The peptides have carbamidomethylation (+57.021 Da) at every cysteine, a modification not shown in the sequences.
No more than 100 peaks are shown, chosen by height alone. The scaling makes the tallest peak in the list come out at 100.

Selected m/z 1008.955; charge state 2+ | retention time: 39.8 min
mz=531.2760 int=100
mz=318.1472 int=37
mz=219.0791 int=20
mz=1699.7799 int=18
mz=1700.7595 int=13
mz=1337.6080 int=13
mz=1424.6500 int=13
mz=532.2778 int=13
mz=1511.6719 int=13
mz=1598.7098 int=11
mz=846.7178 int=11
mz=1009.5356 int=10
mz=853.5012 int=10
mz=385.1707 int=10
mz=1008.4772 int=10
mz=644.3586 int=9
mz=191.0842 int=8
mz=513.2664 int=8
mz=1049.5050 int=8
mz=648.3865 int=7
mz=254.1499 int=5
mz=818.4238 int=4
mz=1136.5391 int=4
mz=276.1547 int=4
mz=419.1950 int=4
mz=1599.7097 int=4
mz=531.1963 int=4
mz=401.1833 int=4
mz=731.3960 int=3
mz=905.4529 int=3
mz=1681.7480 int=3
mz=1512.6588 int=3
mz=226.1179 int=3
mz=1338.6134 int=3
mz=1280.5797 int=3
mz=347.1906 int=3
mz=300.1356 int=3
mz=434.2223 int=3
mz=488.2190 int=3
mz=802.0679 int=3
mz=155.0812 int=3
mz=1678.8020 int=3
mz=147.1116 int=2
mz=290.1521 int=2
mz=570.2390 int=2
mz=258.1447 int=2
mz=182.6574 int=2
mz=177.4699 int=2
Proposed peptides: {"M[+15.9949]AVTSSSGGSSGSSSSIPSAEK": 0.99}
Modified residues: oxidation on M1
Formula: C78H133N23O37S
Intensity explained: 77%
Bond coverage: 18 of 21
Precursor neutral mass: 2015.895 Da
Residues whose order the peaks leave open: M1-A2, G9-S10, G12-S13
Fragment ions: 147.11 -> y1, 155.08 -> b2-CH4SO, 191.08 -> a2, 219.08 -> b2, 254.15 -> b3-CH4SO, 258.14 -> y2-H2O, 276.15 -> y2, 290.15 -> a3, 300.14 -> b3-H2O, 318.15 -> b3, 347.19 -> y3, 385.17 -> int PSAE, 401.18 -> b4-H2O, 419.20 -> b4, 434.22 -> y4, 488.22 -> b5-H2O, 513.27 -> y5-H2O, 531.28 -> y5, 532.28 -> y5 M+1, 644.36 -> y6, 731.40 -> y7, 818.42 -> y8, 905.45 -> y9, 1049.51 -> y11, 1136.54 -> y12, 1280.58 -> y14, 1337.61 -> y15, 1338.61 -> y15 M+1, 1424.65 -> y16, 1511.67 -> y17, 1598.71 -> y18, 1599.71 -> y18 M+1, 1681.75 -> y19-H2O

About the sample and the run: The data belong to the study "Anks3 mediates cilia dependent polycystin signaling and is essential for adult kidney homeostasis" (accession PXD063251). The sample originates from Mus musculus. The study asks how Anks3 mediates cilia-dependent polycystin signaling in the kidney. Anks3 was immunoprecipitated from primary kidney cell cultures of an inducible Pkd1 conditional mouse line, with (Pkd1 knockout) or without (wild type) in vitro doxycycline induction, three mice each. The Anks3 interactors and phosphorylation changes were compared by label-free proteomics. Recorded for this sample: strain: Pkd1 flox/flox; Pax8rtTA; TetOCre; material: primary kidney cell culture; extract: anti-Anks3 immunoprecipitate, 75 kDa gel band. enzyme=trypsin. Spectra from Q Exactive Plus.